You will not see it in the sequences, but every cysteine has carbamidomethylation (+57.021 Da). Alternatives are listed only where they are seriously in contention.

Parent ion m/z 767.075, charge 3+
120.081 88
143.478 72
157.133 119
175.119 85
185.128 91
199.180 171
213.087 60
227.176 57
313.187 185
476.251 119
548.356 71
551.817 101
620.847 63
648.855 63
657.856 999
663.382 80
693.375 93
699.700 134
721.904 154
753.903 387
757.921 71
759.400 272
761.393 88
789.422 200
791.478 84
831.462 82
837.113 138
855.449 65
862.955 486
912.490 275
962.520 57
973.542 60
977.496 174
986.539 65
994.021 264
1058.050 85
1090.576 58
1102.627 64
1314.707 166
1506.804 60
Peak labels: nothing assigned
First choice: unassigned
Observed mass: 2298.203 Da

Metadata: The sample was prepared from Caenorhabditis elegans. Sample conditions: treatment: BS3 cross-linking; dose: 0.5 mM BS3; extract: in-gel trypsin digest of cross-linked bands. Proteolysis was carried out with trypsin. The spectra were recorded on Orbitrap Ascend.